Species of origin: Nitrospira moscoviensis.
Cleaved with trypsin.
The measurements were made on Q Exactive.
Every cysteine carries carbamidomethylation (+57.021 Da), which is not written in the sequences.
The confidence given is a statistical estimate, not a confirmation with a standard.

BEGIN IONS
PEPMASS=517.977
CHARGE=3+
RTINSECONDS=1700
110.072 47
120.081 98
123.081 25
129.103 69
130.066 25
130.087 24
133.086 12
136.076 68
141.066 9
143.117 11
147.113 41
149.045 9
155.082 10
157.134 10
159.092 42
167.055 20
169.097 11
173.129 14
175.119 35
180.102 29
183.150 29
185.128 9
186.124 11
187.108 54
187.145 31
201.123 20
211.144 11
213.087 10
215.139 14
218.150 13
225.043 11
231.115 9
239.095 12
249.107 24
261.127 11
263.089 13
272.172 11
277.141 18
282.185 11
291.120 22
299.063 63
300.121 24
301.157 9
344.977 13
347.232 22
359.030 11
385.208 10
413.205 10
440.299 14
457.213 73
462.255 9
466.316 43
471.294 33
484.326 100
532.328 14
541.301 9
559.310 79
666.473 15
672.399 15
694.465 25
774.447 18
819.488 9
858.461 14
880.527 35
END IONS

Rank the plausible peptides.
RILTPLADIPDSLK
Certainty: 0.99

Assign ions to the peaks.
129.10 = y1-H2O+, 130.09 = y1-NH3+, 147.11 = y1+, 282.19 = b5-H2O++, 300.12 = int. PDS, 347.23 = y3+, 385.21 = y7-H2O++, 413.21 = int. IPDS, 462.26 = y4+, 466.32 = b4-H2O+, 484.33 = b4+, 541.30 = y5-H2O+, 559.31 = y5+, 666.47 = a6+, 672.40 = y6+, 694.47 = b6+, 858.46 = y8+, 880.53 = b8+

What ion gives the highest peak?
m/z 484.326 is b4+: the first 4 residues (RILT), charge 1+.